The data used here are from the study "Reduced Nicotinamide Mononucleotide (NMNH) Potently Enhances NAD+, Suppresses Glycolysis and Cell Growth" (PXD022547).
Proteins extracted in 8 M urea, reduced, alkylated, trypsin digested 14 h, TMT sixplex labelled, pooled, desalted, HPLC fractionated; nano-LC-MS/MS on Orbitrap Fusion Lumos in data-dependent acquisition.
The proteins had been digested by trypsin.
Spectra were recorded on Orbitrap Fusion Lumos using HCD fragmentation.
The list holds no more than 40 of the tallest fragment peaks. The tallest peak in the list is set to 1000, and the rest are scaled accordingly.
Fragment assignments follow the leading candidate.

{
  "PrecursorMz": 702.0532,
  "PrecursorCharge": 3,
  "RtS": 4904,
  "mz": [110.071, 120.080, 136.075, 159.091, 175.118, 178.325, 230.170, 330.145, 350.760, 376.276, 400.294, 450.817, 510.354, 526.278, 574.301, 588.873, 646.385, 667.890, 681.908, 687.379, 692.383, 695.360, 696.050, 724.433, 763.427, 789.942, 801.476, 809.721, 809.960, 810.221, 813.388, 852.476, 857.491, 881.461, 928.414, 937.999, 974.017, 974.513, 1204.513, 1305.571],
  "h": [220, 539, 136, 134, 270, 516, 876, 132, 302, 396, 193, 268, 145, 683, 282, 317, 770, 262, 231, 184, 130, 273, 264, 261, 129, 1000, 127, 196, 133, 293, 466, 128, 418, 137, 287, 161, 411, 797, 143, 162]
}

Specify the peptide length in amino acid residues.
It has 14 residues.

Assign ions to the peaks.
* 175.12 = y1
* 526.28 = y4
* 813.39 = y7
* 928.41 = y8
* 1204.51 = y10
* 1305.57 = y11
* 881.46 = y13²⁺
* 350.76 = b2²⁺
* 400.29 = b3²⁺
* 450.82 = b4²⁺
* 588.87 = b6²⁺
* 646.39 = b7²⁺
* 681.91 = b8²⁺
* 789.94 = b10²⁺
* 696.05 = p-H2O³⁺
* 120.08 = immonium F
* 230.17 = cleaved tag

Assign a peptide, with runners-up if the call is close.
#1 (tmt)-LK(tmt)VTFEDATDFFGR | high

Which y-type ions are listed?
y1, y4, y7, y8, y10, y11 and y13.

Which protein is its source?
Nuclear receptor 2C2-associated protein (NR2C2AP, Q86WQ0), residues 113 to 126.

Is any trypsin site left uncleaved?
Total missed: 1 (after K2).

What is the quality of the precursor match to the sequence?
Calc. m/z 702.0542, error -1.4 ppm.